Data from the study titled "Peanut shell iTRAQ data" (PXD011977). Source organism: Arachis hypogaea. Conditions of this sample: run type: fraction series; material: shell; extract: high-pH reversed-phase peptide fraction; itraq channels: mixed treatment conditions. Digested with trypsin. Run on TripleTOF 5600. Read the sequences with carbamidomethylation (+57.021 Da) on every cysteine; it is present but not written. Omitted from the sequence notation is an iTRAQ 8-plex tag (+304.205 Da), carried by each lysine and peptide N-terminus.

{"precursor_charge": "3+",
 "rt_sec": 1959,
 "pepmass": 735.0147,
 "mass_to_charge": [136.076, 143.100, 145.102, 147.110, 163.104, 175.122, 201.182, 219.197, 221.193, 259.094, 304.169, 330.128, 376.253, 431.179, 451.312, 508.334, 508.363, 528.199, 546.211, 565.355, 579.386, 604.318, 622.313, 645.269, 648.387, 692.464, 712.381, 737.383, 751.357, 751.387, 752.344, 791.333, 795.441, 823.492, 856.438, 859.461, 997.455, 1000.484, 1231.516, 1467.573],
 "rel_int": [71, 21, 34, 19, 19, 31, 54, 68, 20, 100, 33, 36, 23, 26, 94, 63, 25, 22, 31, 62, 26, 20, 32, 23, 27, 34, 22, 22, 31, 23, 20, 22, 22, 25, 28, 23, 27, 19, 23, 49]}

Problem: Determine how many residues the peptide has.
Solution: The peptide has 14 residues.

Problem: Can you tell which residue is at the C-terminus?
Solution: Lysine, symbol K.

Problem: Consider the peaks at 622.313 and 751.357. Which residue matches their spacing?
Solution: The distance between the peaks is 129.044, which fits the residue mass of glutamate (E), 129.043.

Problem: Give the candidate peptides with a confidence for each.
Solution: AMDEYTSEIFM(ox)GGK
Assignment confidence: high, 99%

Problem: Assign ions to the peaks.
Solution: 136.076 (immonium Y) | 376.253 (b1) | 451.312 (y1) | 508.334 (y2) | 565.355 (y3) | 604.318 (b3-H2O) | 622.313 (b3) | 648.387 (y4-CH4SO) | 712.381 (y4) | 751.357 (b4) | 859.461 (y5) | 997.455 (b6-H2O) | 1231.516 (b8)

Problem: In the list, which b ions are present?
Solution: b1, b3, b4 and b8.

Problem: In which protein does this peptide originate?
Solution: inositol-3-phosphate synthase (Ahy_A03g011898, A0A444ZX63), residues 398 to 411 (other genes whose proteins hold it: 3).

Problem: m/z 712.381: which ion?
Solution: The identity of the m/z 712.381 peak is y4: the last 4 residues (MGGK), charge 1+.